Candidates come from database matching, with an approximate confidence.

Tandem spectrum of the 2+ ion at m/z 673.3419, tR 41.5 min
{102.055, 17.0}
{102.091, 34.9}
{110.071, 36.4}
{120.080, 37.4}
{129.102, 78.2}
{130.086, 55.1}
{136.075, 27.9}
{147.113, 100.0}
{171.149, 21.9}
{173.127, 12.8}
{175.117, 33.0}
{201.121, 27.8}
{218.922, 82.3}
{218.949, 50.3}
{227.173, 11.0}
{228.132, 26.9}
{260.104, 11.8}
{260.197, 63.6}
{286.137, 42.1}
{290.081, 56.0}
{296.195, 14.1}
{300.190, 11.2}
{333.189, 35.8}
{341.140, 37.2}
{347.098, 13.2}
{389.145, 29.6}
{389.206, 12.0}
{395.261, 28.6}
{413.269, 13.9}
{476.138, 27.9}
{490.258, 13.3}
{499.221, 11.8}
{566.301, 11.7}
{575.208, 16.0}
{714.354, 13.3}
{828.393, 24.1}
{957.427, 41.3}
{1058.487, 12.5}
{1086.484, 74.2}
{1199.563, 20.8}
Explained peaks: 147.113 = y(1) +K | 260.197 = y(2) +L | 714.354 = b(5) | 828.393 = b(6) +N | 957.427 = b(7) +E | 1086.484 = b(8) +E | 1199.563 = b(9) +L | 129.102 = y(1)-H2O | 130.086 = y(1)-NH3 | 1058.487 = y(8)-H2O | 102.055 = immonium E
Peptide call: RLWEENEELK (firm)
Elemental formula: C59H92N16O20 | Cleavages seen: 5 of 9 | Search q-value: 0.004 | Protein: Lamin Dm0 (Lam, P08928) | Position in protein: 131-140 | Neutral mass: 1344.669 Da | Residues whose order the peaks leave open: R1-E5

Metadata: Material from Drosophila melanogaster was analysed. Sample conditions: material: flight muscle. Proteins were cut into peptides with trypsin. Precursors were fragmented using HCD; instrument: Q Exactive HF.